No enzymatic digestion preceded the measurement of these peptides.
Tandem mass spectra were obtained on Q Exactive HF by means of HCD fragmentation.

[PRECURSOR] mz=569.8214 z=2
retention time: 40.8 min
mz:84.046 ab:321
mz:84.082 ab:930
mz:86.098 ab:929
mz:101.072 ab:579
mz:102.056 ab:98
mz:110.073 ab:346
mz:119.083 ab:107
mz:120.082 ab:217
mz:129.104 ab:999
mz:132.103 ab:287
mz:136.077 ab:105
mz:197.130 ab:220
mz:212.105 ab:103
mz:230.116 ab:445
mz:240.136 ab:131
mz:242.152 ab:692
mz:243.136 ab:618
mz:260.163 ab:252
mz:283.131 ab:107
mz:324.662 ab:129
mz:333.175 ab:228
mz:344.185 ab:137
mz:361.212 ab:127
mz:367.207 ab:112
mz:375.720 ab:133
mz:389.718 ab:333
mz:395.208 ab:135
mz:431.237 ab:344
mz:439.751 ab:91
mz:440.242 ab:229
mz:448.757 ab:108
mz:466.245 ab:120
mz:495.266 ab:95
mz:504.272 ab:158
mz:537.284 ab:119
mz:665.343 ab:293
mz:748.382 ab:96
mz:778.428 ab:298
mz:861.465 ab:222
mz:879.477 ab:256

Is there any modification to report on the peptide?
No reportable modification.

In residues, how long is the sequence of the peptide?
It has 10 residues.

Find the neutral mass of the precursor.
Applying (m/z − 1.00728) × 2 yields 1137.628 Da.

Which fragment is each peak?
132.103	y1
260.163	y2
361.212	y3
395.208	b3
466.245	b4
537.284	b5
665.343	b6
333.175	b6²⁺
778.428	b7
389.718	b7²⁺
879.477	b8
440.242	b8²⁺
504.272	b9²⁺
242.152	y2-H2O
243.136	y2-NH3
344.185	y3-NH3
240.136	b2-H2O
324.662	b6-NH3²⁺
861.465	b8-H2O
431.237	b8-H2O²⁺
495.266	b9-H2O²⁺
212.105	int TQ-H2O
230.116	int TQ
84.046	immonium E-H2O
84.082	immonium K-NH3
86.098	immonium L/I
101.072	immonium Q
102.056	immonium E
110.073	immonium H

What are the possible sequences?
KEHAAQLTQL (0.99)

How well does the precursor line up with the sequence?
With a calculated m/z of 569.8144, the error comes to +12.3 ppm.

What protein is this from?
Homeobox protein ARX (ARX, Q96QS3), residues 540 to 549.

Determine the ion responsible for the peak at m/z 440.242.
For m/z 440.242, the assignment is b8²⁺: the first 8 residues (KEHAAQLT), charge 2+.

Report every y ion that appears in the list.
y1, y2 and y3.